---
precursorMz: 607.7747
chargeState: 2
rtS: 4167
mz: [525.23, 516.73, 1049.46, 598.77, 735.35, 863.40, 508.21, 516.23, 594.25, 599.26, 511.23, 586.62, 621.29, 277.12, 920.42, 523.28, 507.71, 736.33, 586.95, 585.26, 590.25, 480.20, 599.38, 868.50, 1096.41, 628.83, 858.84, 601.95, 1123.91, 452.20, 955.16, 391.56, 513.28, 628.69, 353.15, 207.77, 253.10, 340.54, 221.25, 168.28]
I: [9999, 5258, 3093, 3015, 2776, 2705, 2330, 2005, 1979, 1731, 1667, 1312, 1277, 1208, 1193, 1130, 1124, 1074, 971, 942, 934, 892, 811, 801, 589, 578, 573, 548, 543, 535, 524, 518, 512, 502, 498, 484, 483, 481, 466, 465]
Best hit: GHPDTLNQGEF [firm, 99%]
Modifications: none
Molecular formula: C52H75N15O19
Backbone bonds with an ion: 6 of 10
Species: Homo sapiens
Ion assignments: 525.23 b10++; 516.73 b10-NH3++; 1049.46 b10+; 598.77 parent-H2O++; 735.35 b7+; 863.40 b8+; 508.21 b5+; 516.23 b10-H2O++; 594.25 y5+; 599.26 parent-NH3++; 621.29 b6+; 277.12 y2-H2O+; 920.42 b9+; 480.20 y4+; 452.20 b9-NH3++

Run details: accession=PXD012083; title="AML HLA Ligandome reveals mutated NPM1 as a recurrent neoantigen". Organism: Homo sapiens. Recorded for this sample: material: peripheral blood mononuclear cells; clinical group: acute myeloid leukemia; extract: HLA-bound peptides (immunoprecipitation). The peptides under study were measured in the absence of a protease digestion step. Fragment ions were generated by CID.